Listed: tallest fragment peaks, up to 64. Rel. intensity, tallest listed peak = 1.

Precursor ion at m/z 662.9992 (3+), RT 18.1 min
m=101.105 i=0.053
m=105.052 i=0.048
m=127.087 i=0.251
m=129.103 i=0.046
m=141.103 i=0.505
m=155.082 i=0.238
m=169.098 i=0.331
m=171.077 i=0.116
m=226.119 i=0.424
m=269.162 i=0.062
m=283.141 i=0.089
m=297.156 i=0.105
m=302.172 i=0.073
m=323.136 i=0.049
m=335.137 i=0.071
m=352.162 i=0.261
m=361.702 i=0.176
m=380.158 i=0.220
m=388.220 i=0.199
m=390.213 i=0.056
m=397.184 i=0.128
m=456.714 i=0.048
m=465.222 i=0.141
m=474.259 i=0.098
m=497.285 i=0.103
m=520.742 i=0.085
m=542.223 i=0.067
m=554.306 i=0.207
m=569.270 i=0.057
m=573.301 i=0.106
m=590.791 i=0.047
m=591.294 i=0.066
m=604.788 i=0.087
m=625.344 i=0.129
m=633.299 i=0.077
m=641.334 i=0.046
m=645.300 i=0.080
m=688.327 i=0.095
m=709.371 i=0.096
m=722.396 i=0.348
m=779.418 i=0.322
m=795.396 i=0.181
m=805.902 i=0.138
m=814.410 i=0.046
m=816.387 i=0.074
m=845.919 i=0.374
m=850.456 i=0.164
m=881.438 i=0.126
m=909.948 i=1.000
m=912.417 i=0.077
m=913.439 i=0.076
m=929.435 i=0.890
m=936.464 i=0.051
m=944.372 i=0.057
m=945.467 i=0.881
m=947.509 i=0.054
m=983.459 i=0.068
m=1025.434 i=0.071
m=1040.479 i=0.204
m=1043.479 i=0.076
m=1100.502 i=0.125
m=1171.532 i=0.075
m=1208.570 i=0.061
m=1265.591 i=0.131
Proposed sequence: PAGATGDRGEAGPAGPAGPAGPR
Conf.: 0.99
Matched intensity: 67% | Bond coverage: 15 of 22 | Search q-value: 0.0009 | Peptide ends: one end was not made by the enzyme
Ion assignments: {"int(GP-CO)": 127.087, "a(2)": 141.103, "int(GP)": 155.082, "b(2)": 169.098, "b(3)": 226.119, "a(4)": 269.162, "int(GPAG)": 283.141, "b(4)": 297.156, "y(8)++": 361.702, "y(9)++": 390.213, "b(10)++": 456.714, "y(11)++": 474.259, "y(5)": 497.285, "b(12)++": 520.742, "y(6)": 554.306, "b(13)++": 569.270, "b(14)++": 604.788, "y(7)": 625.344, "b(15)++": 633.299, "y(16)++": 709.371, "y(8)": 722.396, "y(9)": 779.418, "y(18)++": 795.396, "y(19)++": 845.919, "y(10)": 850.456, "y(20)++": 881.438, "y(21)++": 909.948, "b(10)": 912.417, "y(22)-H2O++": 936.464, "y(22)++": 945.467, "y(11)": 947.509, "b(11)": 983.459, "b(12)": 1040.479, "b(14)": 1208.570, "b(15)": 1265.591}

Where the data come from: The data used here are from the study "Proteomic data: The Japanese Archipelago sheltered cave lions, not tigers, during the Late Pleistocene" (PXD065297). Modern bone powder (20 mg) incubated in 50 mM ammonium bicarbonate at 65 °C, BCA-quantified, 20 µg digested overnight with trypsin, C18 StageTip cleanup; nanoLC C18 15 cm column, 77-min gradient, Orbitrap DDA. The digestion used trypsin. Instrument: Orbitrap Exploris 480 (fragmentation by HCD).